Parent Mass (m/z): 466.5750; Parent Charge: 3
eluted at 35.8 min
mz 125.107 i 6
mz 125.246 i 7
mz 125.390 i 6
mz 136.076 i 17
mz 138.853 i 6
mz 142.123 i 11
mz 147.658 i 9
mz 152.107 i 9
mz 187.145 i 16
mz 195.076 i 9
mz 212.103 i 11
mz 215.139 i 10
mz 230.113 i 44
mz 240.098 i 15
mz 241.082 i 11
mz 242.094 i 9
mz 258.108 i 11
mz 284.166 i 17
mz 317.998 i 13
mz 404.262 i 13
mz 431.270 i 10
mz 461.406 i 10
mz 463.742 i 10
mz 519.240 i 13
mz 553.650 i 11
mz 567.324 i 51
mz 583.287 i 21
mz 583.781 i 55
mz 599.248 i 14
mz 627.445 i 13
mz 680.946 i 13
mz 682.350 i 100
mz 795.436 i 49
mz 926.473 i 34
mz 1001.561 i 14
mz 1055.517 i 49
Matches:
1. LTQEMLDYTRK: 99%
Molecular formula: C60H100N16O20S | Theoretical neutral mass: 1396.7021 Da | Explained intensity: 73% | Cleavages seen: 7 of 10 | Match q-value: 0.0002 | Protein match: Poly(3-hydroxyalkanoate) polymerase subunit PhaC (THSYN_06910, A0A2K8U579) | Residues: 11-21 | Organism: Candidatus Thiodictyon | Stretches of unproven order: L1-T2, T9-K11
Assigned peaks:
mz 125.107 i 6 annotation unknown
mz 125.246 i 7 annotation unknown
mz 125.390 i 6 annotation unknown
mz 136.076 i 17 annotation imm(Y)
mz 138.853 i 6 annotation unknown
mz 142.123 i 11 annotation unknown
mz 147.658 i 9 annotation unknown
mz 152.107 i 9 annotation unknown
mz 187.145 i 16 annotation a2
mz 195.076 i 9 annotation unknown
mz 212.103 i 11 annotation internal TQ-H2O
mz 215.139 i 10 annotation b2
mz 230.113 i 44 annotation internal TQ
mz 240.098 i 15 annotation internal QE-H2O
mz 241.082 i 11 annotation unknown
mz 242.094 i 9 annotation unknown
mz 258.108 i 11 annotation internal QE
mz 284.166 i 17 annotation y4++
mz 317.998 i 13 annotation unknown
mz 404.262 i 13 annotation y3
mz 431.270 i 10 annotation unknown
mz 461.406 i 10 annotation unknown
mz 463.742 i 10 annotation y7++
mz 519.240 i 13 annotation unknown
mz 553.650 i 11 annotation unknown
mz 567.324 i 51 annotation y4
mz 583.287 i 21 annotation y9-H2O++
mz 583.781 i 55 annotation y9-NH3++
mz 599.248 i 14 annotation unknown
mz 627.445 i 13 annotation unknown
mz 680.946 i 13 annotation unknown
mz 682.350 i 100 annotation y5
mz 795.436 i 49 annotation y6
mz 926.473 i 34 annotation y7
mz 1001.561 i 14 annotation unknown
mz 1055.517 i 49 annotation y8

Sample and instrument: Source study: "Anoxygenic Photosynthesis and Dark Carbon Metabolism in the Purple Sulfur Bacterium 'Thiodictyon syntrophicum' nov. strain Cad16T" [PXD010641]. Organism of origin: Candidatus Thiodictyon syntrophicum str. Cad16. Proteins were proteolysed with trypsin. Note that the data were acquired on Q Exactive with HCD fragmentation.